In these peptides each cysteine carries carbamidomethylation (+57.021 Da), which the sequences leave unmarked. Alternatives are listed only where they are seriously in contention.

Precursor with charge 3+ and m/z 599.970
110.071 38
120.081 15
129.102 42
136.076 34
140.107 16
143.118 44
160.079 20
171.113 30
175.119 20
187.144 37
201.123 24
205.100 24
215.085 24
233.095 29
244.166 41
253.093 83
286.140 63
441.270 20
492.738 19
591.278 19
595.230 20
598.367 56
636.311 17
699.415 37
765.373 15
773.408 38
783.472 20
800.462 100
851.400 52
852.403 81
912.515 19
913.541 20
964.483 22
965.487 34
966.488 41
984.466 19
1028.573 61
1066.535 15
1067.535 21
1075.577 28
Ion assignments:
y2: 244.166
y7: 783.472
y8: 912.515
y9: 1075.577
y13^2: 773.408
b2: 253.093
b5: 595.230
y1-18: 129.102
imm. H: 110.071
imm. Y: 136.076
Rank 1: HDPNMKYELQLANPK
Confidence: very likely
Modifications: none; Molecular formula: C79H124N22O24S; Calculated mass: 1796.8880 Da; Intensity explained: 27%; Cleavages seen: 6 of 14; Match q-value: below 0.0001; Source protein: Pre-mRNA-processing-splicing factor 8 (PRPF8, Q6P2Q9); Location: 2288-2302; Species: Homo sapiens; Measured neutral mass: 1796.888 Da

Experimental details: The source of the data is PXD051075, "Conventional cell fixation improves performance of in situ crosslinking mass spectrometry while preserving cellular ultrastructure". Species listed for the study: Escherichia coli and Homo sapiens. Recorded for this sample: strain: A549; material: cells; treatment: no fixation; dose: 1 mM labeling reagent; time: 30 min labeling; medium: Ham's F-12K with 10% FBS. Proteolytic enzyme: trypsin. Instrument: Orbitrap Eclipse (fragmentation by HCD).